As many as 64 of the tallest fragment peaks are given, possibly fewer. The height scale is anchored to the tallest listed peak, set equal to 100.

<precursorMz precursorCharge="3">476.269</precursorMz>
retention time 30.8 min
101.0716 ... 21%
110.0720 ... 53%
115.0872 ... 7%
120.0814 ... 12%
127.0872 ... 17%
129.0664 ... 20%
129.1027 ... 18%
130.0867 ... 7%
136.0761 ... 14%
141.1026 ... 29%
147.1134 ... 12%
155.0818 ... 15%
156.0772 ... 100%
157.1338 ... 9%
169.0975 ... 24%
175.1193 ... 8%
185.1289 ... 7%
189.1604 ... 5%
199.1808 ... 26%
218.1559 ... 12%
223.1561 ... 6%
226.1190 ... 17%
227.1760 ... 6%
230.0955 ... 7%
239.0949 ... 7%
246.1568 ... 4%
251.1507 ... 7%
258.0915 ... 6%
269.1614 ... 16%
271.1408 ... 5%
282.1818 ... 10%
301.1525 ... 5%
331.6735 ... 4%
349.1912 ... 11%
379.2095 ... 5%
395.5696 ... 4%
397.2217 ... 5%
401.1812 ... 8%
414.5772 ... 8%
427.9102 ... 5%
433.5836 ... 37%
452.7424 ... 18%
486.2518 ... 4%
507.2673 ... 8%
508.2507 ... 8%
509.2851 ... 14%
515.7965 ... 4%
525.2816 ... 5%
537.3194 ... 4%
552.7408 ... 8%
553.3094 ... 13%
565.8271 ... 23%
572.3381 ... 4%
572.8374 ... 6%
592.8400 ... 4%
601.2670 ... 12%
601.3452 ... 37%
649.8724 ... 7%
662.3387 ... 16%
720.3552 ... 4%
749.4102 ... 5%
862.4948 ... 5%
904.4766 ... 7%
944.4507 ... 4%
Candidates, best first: {"AGPALLK[GG]HQQLH": 0.99}
Modifications: a diglycine remnant of ubiquitin on K7 | Molecular formula: C63H103N21O17 | Monoisotopic mass: 1425.7841 Da | Explained intensity: 70% | Backbone bonds with an ion: 10 of 11 | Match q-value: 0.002 | Taxon: Homo sapiens | Neutral mass: 1425.785 Da | Peptide ends: one end was not made by the enzyme | Order taken from the database: A1-G2
Assigned peaks: 156.0772 [y1] | 269.1614 [y2] | 397.2217 [y3] | 525.2816 [y4] | 662.3387 [y5] | 331.6735 [y5²⁺] | 904.4766 [y6] | 452.7424 [y6²⁺] | 509.2851 [y7²⁺] | 565.8271 [y8²⁺] | 601.3452 [y9²⁺] | 649.8724 [y10²⁺] | 433.5836 [y10³⁺] | 129.0664 [b2] | 226.1190 [b3] | 515.7965 [b9²⁺] | 251.1507 [y2-H2O] | 379.2095 [y3-H2O] | 507.2673 [y4-H2O] | 508.2507 [y4-NH3] | 101.0716 [a2] | 127.0872 [internal GP-CO] | 141.1026 [internal PA-CO] | 155.0818 [internal GP] | 157.1338 [internal AL-CO] | 169.0975 [internal PA] | 185.1289 [internal AL] | 199.1808 [internal LL-CO] | 227.1760 [internal LL] | 282.1818 [internal PAL] | 110.0720 [immonium H]

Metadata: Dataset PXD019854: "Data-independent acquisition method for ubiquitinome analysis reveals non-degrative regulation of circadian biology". Sample: Homo sapiens. Recorded for this sample: strain: U2OS; material: cells; treatment: MG132 (proteasome inhibitor); dose: 10 µM; time: 4 h; medium: DMEM with 10% fetal bovine serum; extract: diGly (K-ε-GG) antibody enrichment; fraction: pool P2. Digest: trypsin. Instrument: Q Exactive, HCD.